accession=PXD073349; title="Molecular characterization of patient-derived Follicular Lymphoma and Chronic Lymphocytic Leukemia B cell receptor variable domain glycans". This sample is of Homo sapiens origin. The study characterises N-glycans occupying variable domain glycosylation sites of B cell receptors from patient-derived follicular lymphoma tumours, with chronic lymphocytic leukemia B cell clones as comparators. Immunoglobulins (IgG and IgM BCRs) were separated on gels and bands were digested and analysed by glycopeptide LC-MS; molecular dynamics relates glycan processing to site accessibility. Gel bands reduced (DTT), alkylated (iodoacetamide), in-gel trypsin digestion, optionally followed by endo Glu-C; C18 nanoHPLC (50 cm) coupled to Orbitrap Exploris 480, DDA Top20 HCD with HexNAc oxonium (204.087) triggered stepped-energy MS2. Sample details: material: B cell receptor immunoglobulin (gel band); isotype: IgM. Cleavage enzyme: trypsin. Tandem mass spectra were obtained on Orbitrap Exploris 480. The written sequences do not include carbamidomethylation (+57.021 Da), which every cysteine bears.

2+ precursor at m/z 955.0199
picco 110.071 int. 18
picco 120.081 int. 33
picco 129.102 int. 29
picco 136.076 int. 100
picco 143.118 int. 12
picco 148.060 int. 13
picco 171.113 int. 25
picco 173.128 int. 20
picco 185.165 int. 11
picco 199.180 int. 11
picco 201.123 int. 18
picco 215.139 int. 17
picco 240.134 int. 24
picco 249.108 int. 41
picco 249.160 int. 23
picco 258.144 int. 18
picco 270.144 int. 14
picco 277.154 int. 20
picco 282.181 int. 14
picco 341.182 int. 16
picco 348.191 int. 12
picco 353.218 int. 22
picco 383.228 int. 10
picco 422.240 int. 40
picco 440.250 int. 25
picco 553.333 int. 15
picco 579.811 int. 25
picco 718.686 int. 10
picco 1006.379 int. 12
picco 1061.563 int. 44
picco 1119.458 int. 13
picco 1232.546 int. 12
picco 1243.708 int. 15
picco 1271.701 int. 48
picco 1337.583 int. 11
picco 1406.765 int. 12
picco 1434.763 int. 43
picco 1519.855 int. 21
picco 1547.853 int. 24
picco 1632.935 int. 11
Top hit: LYAVVTREEPIYIITE
Confidence: near certain, 99%
Modified residues: none
Monoisotopic mass: 1908.0244 Da
Explained intensity: 59%
Bond coverage: 9 of 15
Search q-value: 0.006
Protein: Tyrosine-protein kinase Lyn (LYN, P07948)
Residues: 305-320
Organism: Homo sapiens
Residues the ladder does not order: L1-Y2, V4-E9
Ion assignments:
Imm-Y: 136.08
int AV-CO: 143.12
y1: 148.06
int AV: 171.11
int VT-CO: 173.13
int VT: 201.12
int IT: 215.14
y2: 249.11
a2: 249.16
b2: 277.15
b3: 348.19
b10^2+: 579.81
b9: 1061.56
a11: 1243.71
b11: 1271.70
a12: 1406.77
b12: 1434.76
a13: 1519.86
b13: 1547.85